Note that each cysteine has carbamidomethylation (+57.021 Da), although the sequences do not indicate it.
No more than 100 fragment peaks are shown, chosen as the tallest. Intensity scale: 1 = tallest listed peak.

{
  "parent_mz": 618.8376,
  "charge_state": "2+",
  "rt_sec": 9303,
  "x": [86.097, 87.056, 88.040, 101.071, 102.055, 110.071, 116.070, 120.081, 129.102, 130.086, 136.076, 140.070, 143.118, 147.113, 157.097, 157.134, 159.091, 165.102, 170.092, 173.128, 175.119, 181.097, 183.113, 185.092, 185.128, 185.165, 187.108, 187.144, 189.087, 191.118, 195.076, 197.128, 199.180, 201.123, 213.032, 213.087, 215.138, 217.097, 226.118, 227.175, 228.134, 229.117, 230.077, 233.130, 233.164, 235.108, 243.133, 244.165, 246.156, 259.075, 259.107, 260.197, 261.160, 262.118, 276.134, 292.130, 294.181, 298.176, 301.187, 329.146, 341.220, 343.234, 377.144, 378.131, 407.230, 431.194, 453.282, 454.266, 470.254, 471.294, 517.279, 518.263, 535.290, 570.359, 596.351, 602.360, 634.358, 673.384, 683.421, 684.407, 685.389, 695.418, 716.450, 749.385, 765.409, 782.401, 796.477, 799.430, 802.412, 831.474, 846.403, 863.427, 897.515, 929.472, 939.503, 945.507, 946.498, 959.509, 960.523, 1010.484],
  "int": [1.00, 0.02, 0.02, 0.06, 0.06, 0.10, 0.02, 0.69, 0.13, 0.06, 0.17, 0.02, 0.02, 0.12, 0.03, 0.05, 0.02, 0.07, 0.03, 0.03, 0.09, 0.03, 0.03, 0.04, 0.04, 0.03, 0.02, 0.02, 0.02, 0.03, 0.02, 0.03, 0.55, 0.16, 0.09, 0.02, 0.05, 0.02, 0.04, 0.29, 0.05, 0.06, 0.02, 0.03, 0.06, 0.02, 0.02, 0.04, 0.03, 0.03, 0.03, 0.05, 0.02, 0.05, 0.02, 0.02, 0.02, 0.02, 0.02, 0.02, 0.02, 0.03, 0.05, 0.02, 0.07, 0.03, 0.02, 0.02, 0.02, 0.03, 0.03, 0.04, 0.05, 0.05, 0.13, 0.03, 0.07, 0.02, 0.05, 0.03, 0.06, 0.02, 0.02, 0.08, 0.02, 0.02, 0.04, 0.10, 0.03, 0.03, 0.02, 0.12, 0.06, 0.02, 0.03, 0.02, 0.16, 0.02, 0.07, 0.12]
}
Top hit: LLFNDVQM(ox)LK 0.99
Monoisotopic mass: 1235.6584 Da
Precursor error: +1.8 ppm
Explained intensity: 61%
Backbone bonds with an ion: 8 of 9
Protein: Plectin isoform X1 (plecb, A0A8M9PDC8)
Residues: 1849-1858
Organism: Danio rerio
Order not shown by the fragments: none
Peak assignments: 86.097 immonium L/I, 87.056 immonium N, 88.040 immonium D, 101.071 immonium Q, 120.081 immonium F, 129.102 y1-H2O, 130.086 y1-NH3, 147.113 y1, 199.180 a2, 227.175 b2, 228.134 VQ internal, 230.077 ND internal, 233.164 LF-CO internal, 260.197 y2, 261.160 LF internal, 262.118 FN internal, 329.146 NDV internal, 343.234 y3-CH4SO, 377.144 FND internal, 407.230 y3, 471.294 y4-CH4SO, 517.279 y4-H2O, 518.263 y4-NH3, 535.290 y4, 570.359 y5-CH4SO, 634.358 y5, 685.389 y6-CH4SO, 749.385 y6, 799.430 y7-CH4SO, 846.403 y7-NH3, 863.427 y7, 946.498 y8-CH4SO

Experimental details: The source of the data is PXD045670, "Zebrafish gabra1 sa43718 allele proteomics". Material from Danio rerio was analysed. Sample details: material: whole brain homogenate. Digestion protease: trypsin. Tandem mass spectra were obtained on Q Exactive.